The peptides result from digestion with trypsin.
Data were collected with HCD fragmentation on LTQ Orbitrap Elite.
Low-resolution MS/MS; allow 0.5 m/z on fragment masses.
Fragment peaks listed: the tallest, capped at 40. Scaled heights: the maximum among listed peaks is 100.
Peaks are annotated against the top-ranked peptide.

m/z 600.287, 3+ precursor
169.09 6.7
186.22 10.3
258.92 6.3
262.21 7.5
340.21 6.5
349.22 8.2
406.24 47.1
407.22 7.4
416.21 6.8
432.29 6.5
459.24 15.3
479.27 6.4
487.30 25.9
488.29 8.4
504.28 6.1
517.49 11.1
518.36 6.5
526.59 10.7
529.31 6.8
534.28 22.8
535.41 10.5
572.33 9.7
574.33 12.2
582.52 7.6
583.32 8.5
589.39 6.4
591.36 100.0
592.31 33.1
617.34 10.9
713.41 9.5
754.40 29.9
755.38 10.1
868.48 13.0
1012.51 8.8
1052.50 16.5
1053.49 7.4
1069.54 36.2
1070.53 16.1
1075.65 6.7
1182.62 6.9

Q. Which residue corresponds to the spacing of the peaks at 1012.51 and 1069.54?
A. Gap 57.03: glycine (G), residue mass 57.02.

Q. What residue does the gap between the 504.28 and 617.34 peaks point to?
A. With a residue mass of 113.08, leucine or isoleucine (L/I) matches the gap of 113.06.

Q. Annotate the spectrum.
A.
m/z 262.21: y2
m/z 349.22: y3
m/z 406.24: y4
m/z 534.28: y5
m/z 591.36: y6
m/z 754.40: y7
m/z 868.48: y8
m/z 1012.51: y10
m/z 1069.54: y11
m/z 1182.62: y12
m/z 186.22: b2
m/z 504.28: b6
m/z 617.34: b7
m/z 574.33: y6-NH3
m/z 1052.50: y11-NH3
m/z 169.09: b2-NH3
m/z 340.21: b5-NH3
m/z 487.30: b6-NH3
m/z 589.39: a7
m/z 407.22: y4 13C
m/z 488.29: b6-NH3 13C
m/z 592.31: y6 13C
m/z 755.38: y7 13C
m/z 1053.49: y11-NH3 13C
m/z 1070.53: y11 13C

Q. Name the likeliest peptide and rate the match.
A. ANGGGFIIGGSNYGQGSSR
Estimated confidence: very strong

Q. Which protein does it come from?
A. Aconitate hydratase (Ccel_2176, B8I485, Ruminiclostridium cellulolyticum), residues 517 to 535.